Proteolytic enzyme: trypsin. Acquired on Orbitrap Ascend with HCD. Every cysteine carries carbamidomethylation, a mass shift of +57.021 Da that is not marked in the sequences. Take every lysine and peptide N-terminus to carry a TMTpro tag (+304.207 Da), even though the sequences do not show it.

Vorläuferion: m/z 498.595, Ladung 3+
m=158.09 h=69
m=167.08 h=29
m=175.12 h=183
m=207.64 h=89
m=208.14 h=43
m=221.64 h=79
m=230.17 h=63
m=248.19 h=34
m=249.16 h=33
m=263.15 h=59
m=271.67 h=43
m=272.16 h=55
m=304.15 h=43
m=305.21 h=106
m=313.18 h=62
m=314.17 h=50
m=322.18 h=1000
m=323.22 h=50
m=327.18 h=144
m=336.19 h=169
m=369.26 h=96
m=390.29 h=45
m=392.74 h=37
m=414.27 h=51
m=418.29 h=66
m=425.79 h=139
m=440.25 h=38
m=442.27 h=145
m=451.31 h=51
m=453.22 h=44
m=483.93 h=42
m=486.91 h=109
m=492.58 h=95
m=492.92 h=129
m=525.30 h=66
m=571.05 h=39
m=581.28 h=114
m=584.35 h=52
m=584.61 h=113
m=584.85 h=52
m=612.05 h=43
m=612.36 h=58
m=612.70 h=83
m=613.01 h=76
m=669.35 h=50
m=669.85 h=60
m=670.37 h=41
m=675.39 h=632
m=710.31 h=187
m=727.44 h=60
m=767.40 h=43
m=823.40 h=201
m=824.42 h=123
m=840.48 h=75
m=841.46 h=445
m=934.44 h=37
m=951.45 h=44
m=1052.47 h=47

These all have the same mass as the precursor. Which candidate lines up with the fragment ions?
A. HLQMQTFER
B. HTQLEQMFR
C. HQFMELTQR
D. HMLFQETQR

B, that is, HTQLEQMFR. Matched fragment ions of the b and y series: 3 for A, 10 for B, 3 for C and 3 for D.

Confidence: 99%
Assigned peaks:
175.12,y1 +R
322.18,y2 +F
453.22,y3 +M
581.28,y4 +Q
710.31,y5 +E
823.40,y6 +L
951.45,y7 +Q
442.27,b1 +H
221.64,b1(2+)
272.16,b2(2+) +T
336.19,b3(2+) +Q
392.74,b4(2+) +L
158.09,y1-NH3
934.44,y7-NH3
525.30,b2-H2O
263.15,b2-H2O(2+)
327.18,b3-H2O(2+)
414.27,a1
492.58,parent-H2O(3+)
492.92,parent-NH3(3+)
305.21,cleaved tag